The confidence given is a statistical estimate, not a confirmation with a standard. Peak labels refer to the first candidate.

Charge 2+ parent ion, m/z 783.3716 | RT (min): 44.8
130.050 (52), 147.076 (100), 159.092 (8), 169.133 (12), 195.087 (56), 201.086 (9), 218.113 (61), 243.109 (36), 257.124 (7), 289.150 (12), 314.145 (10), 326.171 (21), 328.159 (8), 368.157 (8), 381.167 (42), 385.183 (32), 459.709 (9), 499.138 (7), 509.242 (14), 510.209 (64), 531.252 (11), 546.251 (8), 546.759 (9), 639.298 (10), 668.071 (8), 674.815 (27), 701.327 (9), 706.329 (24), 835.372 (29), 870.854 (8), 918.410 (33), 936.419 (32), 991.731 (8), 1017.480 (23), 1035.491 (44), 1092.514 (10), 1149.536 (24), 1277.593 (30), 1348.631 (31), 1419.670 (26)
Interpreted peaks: y1 +Q (147.08), y2 +A (218.11), y3 +A (289.15), y6 +GGQ (531.25), b2 +GH (195.09), b3 +W (381.17), b4 +E (510.21), b6 +PV (706.33), b7 +E (835.37), b8 +T (936.42), b9 +V (1035.49), b10 +G (1092.51), b10^2 (546.76), b11 +G (1149.54), b12 +Q (1277.59), b12^2 (639.30), b13 +A (1348.63), b13^2 (674.82), b14 +A (1419.67), y1-17 (130.05), y2-17 (201.09), b8-18 (918.41), b8-18^2 (459.71), b9-18 (1017.48), b9-18^2 (509.24), b14-18^2 (701.33), internal GGQ (243.11), internal GQA (257.12), internal GGQA (314.15), internal EPV (326.17), internal GQAA (328.16), immonium W (159.09)
Interpretation: GHWEPVETVGGQAAQ - 0.99
Bond coverage: 12 of 14
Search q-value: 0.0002
Protein match: Branched chain amino acid ABC transporter substrate-binding protein (THSYN_19440, A0A2K8UBE9)
Organism: Candidatus Thiodictyon
Neutral mass: 1564.729 Da
Order not shown by the fragments: G1-H2, P5-V6

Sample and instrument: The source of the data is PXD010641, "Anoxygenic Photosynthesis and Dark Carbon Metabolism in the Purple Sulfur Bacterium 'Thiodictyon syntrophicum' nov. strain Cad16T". The sample was obtained from Candidatus Thiodictyon syntrophicum str. Cad16. Sample conditions: strain: Cad16T; genome: GCA_002813775.1; material: cells from in situ dialysis bag culture; medium: autotrophic Pfennig's medium II; setting: Lake Cadagno chemocline, in situ. Digestion protease: trypsin. Instrument used: Q Exactive. Fragmentation used: HCD.